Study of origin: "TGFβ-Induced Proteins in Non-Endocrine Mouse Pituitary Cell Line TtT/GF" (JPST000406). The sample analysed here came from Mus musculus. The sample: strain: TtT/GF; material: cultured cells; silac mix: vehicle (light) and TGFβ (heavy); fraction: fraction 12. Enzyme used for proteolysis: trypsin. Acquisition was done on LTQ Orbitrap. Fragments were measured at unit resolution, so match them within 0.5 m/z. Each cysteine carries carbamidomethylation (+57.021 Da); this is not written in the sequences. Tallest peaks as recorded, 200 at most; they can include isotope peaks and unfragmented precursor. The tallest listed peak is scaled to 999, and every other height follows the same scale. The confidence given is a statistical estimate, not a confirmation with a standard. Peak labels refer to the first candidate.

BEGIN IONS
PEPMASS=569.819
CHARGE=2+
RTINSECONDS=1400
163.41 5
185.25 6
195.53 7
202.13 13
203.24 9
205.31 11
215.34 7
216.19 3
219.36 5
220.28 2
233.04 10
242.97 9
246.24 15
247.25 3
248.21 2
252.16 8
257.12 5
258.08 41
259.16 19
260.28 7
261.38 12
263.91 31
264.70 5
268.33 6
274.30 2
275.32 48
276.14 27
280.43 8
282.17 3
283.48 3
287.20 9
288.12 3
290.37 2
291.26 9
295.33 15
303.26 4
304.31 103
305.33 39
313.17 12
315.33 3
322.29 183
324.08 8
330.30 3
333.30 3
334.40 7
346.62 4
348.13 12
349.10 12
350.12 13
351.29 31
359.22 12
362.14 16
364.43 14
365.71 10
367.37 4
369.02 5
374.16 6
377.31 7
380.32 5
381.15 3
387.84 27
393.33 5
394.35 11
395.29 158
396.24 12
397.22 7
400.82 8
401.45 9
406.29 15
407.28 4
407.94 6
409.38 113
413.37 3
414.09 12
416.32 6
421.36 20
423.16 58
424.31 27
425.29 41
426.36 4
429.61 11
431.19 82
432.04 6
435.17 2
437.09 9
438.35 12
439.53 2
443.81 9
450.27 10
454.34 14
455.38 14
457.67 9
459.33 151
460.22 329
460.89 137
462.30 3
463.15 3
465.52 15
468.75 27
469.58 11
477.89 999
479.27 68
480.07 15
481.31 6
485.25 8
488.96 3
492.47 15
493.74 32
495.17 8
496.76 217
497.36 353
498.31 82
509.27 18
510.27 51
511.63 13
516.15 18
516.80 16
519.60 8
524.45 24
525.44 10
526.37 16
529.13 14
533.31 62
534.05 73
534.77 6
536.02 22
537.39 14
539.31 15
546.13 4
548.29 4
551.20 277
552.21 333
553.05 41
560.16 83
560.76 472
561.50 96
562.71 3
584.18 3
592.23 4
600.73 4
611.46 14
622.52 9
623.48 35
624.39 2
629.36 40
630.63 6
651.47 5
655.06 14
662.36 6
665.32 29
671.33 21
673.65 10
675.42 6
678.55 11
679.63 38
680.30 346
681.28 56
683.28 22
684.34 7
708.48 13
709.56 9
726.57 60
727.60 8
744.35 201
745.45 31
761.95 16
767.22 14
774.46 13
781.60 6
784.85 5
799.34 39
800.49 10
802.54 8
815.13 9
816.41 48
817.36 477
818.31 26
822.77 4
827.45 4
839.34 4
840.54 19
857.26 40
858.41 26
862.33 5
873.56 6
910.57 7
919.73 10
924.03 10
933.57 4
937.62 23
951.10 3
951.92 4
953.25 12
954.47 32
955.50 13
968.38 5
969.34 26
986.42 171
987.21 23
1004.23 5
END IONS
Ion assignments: 395.29 (y3); 510.27 (y4); 623.48 (y5); 680.30 (y6); 817.36 (y7); 409.38 (y7++); 954.47 (y8); 477.89 (y8++); 322.29 (b3); 459.33 (b4); 629.36 (b6); 744.35 (b7); 986.42 (b9); 799.34 (y7-H2O); 304.31 (b3-H2O); 431.19 (a4); 560.76 (precursor-H2O++); 396.24 (y3 M+1); 624.39 (y5 M+1); 681.28 (y6 M+1); 745.45 (b7 M+1); 800.49 (y7-H2O M+1); 818.31 (y7 M+1); 955.50 (y8 M+1)
Candidates: {"ALHHGIDLEK[+6.0201]": "99%"}
Modifications: a heavy SILAC label on K10
Elemental formula: C44[13C]6H81N15O15
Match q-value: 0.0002
Protein: Aspartate--tRNA ligase, cytoplasmic (Dars1, Q922B2)